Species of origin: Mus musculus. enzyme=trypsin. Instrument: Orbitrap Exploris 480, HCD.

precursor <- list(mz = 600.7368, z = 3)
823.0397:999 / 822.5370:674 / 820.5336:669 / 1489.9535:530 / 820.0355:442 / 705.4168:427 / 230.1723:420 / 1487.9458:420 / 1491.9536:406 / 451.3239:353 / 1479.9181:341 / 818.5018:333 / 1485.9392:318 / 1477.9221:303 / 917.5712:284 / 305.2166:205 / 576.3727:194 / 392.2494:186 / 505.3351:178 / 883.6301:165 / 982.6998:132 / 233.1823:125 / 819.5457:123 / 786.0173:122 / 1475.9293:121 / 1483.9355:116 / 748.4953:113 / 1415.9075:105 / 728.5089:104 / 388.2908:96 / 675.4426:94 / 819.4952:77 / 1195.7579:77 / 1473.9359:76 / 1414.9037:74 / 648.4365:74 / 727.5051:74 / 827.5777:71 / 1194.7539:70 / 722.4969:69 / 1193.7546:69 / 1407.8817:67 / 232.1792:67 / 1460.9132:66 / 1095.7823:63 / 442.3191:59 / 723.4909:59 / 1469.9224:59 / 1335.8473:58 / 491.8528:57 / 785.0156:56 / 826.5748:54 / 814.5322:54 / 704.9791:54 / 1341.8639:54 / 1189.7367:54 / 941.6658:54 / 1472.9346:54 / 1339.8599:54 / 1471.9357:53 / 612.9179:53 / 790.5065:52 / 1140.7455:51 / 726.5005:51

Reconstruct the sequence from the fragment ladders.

At charge 3+, a precursor m/z of 600.7368 gives a neutral mass of 1799.189 Da.

y fragments, read from the C-terminus, starting with one water and one proton (19.018):
y1 451.3239: +432.3061 = K(+304.21)
y2 883.6301: +432.3062 = K(+304.21)
y3 982.6998: +99.0697 = V
y4 1095.7823: +113.0825 = L/I
Mass difference, last y ion to MH+: 704.41 = a stretch that the mass alone does not identify

Start at 1.007 (a proton) and follow the b series from the N-terminus:
b1 392.2494: +391.2421 = S with the terminal +304.21
b2 505.3351: +113.0857 = L/I
b3 576.3727: +71.0376 = A
b4 705.4168: +129.0441 = E
b5 818.5018: +113.0850 = L/I
b6 917.5712: +99.0694 = V
From the last b ion up to MH+ less water: 864.61 = perhaps K(+304.21) + K(+304.21)

[+304.2071]-SLAEIVK[+304.2071]K[+304.2071] matches; calculated mass 1799.170 Da. Note that the steps do not separate L from I.

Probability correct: 0.99
Annotated peaks:
305.2166 cleaved tag
392.2494 b1
442.3191 y2 2+
451.3239 y1
491.8528 y3 2+
505.3351 b2
576.3727 b3
612.9179 y5 2+
648.4365 y6 2+
675.4426 b7 2+
704.9791 y7 2+
705.4168 b4
790.5065 a5
818.5018 b5
883.6301 y2
917.5712 b6
982.6998 y3
1095.7823 y4